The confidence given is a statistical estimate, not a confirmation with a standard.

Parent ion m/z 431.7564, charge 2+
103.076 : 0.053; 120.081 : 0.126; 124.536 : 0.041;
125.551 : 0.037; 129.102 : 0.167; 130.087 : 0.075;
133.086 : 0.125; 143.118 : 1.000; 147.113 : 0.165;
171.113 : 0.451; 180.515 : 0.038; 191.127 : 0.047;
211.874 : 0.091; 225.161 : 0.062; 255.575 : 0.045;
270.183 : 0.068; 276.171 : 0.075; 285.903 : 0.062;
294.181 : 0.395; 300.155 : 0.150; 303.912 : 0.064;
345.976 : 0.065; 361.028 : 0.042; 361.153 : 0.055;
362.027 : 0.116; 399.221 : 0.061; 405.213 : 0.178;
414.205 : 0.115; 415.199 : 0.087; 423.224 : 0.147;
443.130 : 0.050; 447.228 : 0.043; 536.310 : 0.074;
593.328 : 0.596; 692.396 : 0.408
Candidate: GLVGIEFK [99%]
Chemical formula: C41H67N9O11 | Theoretical neutral mass: 861.4960 Da | Bond coverage: 6 of 7 | Order taken from the database: G1-L2
Fragment ions: {"imm(F)": 120.081, "y1-H2O": 129.102, "y1-NH3": 130.087, "a2": 143.118, "y1": 147.113, "b2": 171.113, "b3": 270.183, "y2-H2O": 276.171, "y2": 294.181, "int GIE": 300.155, "int VGIE": 399.221, "y3-H2O": 405.213, "y3": 423.224, "y4": 536.310, "y5": 593.328, "y6": 692.396}

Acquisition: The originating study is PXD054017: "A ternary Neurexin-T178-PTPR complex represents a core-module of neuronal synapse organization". Organisms in this study: Mus musculus and Rattus norvegicus. The sample was digested using trypsin.